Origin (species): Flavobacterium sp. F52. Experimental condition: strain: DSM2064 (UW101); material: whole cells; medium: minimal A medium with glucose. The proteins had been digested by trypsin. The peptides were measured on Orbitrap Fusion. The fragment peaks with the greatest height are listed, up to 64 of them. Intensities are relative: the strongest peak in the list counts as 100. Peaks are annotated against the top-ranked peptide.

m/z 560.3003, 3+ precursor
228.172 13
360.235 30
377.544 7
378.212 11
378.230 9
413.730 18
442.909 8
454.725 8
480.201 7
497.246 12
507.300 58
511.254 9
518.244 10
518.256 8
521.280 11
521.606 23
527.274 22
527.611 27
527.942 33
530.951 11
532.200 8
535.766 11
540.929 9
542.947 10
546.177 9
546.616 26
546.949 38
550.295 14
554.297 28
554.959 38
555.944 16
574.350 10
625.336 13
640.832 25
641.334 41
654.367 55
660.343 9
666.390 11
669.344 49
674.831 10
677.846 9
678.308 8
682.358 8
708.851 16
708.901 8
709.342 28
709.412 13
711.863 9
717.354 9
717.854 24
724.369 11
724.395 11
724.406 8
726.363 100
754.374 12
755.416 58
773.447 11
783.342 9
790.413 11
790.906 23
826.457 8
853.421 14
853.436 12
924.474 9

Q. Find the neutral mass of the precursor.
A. Computed: 1677.879 Da. Method: (m/z − 1.00728) × 3.

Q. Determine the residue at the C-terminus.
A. Arginine, i.e. R.

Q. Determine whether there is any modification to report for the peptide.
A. None.

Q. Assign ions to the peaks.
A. y3 360.24, y4 507.30, y5 654.37, y6 755.42, y6++ 378.21, y7 826.46, y7++ 413.73, y9++ 535.77, y11++ 640.83, y12++ 669.34, y13++ 726.36, y14++ 790.41, y14+++ 527.27, b2 228.17, b7 724.40, b8 853.44, b9 924.47, b12++ 660.34, y13-H2O++ 717.35, y13-NH3++ 717.85, p-H2O+++ 554.30, y14+++ isotope 527.61, y14+++ 2nd isotope 527.94

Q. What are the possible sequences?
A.
#1 VKNGPLDEATFFGKR [99%]